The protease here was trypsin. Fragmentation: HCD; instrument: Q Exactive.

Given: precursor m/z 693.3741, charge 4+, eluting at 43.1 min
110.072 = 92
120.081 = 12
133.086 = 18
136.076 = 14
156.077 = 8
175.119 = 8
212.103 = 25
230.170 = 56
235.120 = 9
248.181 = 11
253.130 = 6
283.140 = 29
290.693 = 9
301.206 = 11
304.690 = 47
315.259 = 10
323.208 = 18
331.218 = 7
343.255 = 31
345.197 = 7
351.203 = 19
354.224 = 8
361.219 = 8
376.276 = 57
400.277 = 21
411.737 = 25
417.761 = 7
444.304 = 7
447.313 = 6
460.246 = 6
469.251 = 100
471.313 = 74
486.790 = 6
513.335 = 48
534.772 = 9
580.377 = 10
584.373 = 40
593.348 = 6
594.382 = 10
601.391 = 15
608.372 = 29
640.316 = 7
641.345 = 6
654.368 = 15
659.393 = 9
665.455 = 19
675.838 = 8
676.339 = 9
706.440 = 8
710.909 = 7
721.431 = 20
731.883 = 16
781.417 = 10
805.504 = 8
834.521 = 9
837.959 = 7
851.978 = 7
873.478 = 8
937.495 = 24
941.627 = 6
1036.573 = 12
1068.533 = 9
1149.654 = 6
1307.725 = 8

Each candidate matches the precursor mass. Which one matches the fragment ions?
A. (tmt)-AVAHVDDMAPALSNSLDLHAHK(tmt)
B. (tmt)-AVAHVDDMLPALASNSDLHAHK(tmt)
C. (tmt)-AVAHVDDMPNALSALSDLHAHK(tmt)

Selected: C, (tmt)-AVAHVDDMPNALSALSDLHAHK(tmt).

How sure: 0.99
Peaks accounted for: 110.072 [immonium H], 212.103 [internal PN], 230.170 [whole tag], 283.140 [internal PNA], 301.206 [b1+], 304.690 [b4++], 354.224 [b5++], 361.219 [y4++], 376.276 [y1+], 400.277 [b2+], 411.737 [b6++], 417.761 [y5++], 460.246 [b7-H2O++], 469.251 [b7++], 471.313 [b3+], 513.335 [y2+], 534.772 [b8++], 580.377 [a4+], 584.373 [y3+], 608.372 [b4+], 640.316 [b10++], 654.368 [y10++], 675.838 [b11++], 676.339 [b11++ isotope], 710.909 [y11++], 721.431 [y4+], 834.521 [y5+], 851.978 [y14++], 937.495 [b7+], 1036.573 [y7+], 1068.533 [b8+], 1149.654 [y8+], 1307.725 [y10+]